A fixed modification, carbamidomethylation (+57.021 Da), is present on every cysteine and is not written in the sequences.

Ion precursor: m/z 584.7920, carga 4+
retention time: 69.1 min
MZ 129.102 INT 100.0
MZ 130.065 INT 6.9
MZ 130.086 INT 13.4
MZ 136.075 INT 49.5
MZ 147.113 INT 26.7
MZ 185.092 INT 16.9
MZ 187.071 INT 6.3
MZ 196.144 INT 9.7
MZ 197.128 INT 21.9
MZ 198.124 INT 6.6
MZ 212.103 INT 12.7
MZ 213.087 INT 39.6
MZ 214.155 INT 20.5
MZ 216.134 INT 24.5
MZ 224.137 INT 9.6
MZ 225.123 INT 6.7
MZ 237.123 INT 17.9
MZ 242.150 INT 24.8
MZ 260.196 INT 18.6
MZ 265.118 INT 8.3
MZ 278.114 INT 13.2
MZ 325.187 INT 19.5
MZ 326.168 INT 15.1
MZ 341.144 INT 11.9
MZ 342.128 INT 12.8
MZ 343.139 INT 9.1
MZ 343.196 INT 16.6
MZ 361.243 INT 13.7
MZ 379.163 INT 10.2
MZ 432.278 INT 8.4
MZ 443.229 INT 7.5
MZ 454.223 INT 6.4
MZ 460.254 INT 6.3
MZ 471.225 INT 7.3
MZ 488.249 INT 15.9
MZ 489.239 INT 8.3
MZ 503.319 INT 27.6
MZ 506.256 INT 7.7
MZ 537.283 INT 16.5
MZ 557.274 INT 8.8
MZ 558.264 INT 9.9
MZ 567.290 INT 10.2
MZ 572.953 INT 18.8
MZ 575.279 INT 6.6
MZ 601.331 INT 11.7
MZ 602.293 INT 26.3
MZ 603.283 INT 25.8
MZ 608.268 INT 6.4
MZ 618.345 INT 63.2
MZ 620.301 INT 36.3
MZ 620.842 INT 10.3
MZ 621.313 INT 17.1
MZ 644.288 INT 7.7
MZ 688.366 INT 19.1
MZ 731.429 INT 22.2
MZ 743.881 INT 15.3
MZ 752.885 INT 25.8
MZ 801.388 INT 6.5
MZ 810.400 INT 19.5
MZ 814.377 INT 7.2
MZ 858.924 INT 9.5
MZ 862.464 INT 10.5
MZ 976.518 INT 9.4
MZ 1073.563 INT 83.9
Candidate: QLTYNPDESSKPNMIDAATLK
Est. probability: 0.99
Mods: none
Chemical formula: C100H162N26O36S
Monoisotopic mass: 2335.1366 Da
Precursor error: +1.0 ppm
Matched intensity: 87%
Bonds covered: 18 of 20
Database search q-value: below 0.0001
Species: Homo sapiens
Measured neutral mass: 2335.139 Da
Termini: one end was not made by the enzyme
Peak annotations: 129.102 (y1-H2O+), 1073.563 (y10+), 618.345 (y6+), 136.075 (Imm-Y), 213.087 (internal PD), 620.301 (b5+), 503.319 (y5+), 147.113 (y1+), 602.293 (b5-H2O+), 603.283 (b5-NH3+), 752.885 (y14++), 242.150 (b2+), 216.134 (internal SK), 731.429 (y7+), 214.155 (a2+), 325.187 (b3-H2O+), 810.400 (y15++), 688.366 (y13++), 572.953 (y16+++), 260.196 (y2+), 237.123 (internal TY-CO), 185.092 (internal PD-CO), 343.196 (b3+), 537.283 (y10++), 488.249 (b4-H2O+), 743.881 (y14-H2O++), 326.168 (b3-NH3+), 361.243 (y3+), 130.086 (y1-NH3+), 278.114 (internal YN), 342.128 (internal PDE), 212.103 (internal NP), 601.331 (y11++), 862.464 (y8+), 379.163 (internal TYN), 224.137 (b2-H2O+), 858.924 (y16++), 976.518 (y9+), 432.278 (y4+), 265.118 (internal TY), 489.239 (b4-NH3+), 506.256 (b4+), 644.288 (internal PDESSK), 814.377 (b7-H2O+), 225.123 (b2-NH3+), 198.124 (internal SK-H2O), 801.388 (y15-H2O++), 187.071 (internal DA)

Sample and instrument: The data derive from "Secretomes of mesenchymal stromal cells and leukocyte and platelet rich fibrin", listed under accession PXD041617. Biological source: Homo sapiens. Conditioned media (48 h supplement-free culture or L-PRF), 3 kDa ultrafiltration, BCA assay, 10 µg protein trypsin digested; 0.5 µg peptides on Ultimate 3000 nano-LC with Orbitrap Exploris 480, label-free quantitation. Recorded for this sample: material: L-PRF conditioned medium; extract: conditioned medium, 3 kDa ultrafiltration. Proteolysis: trypsin. The data were collected using HCD fragmentation.